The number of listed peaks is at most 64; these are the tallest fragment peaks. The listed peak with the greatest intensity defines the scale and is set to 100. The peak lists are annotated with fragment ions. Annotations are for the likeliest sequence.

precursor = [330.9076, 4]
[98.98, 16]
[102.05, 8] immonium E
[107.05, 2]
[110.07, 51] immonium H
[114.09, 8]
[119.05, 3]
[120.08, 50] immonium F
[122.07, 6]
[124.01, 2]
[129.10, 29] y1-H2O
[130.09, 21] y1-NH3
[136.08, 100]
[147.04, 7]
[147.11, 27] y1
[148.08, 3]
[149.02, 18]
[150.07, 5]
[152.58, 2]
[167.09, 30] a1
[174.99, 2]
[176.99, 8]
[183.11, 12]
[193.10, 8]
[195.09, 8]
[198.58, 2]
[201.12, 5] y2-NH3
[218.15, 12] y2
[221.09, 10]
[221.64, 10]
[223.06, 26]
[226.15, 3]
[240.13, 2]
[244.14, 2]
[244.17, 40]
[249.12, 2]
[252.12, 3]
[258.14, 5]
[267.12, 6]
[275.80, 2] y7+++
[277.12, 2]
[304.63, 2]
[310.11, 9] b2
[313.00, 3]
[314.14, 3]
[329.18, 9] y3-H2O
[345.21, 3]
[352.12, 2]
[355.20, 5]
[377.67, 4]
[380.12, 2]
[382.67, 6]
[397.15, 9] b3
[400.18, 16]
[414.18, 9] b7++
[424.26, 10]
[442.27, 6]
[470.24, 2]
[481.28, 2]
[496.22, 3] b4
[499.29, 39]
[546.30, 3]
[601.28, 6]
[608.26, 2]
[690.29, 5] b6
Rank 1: H(cam)DSVHGHFEAK
Match probability: 45%
Close rivals: (cam)-HDSVHGHFEAK 40%; other 15%
Neutral mass: 1319.601 Da

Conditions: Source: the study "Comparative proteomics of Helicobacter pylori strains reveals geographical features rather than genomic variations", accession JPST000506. Sample details: organism: Helicobacter pylori. enzyme=trypsin.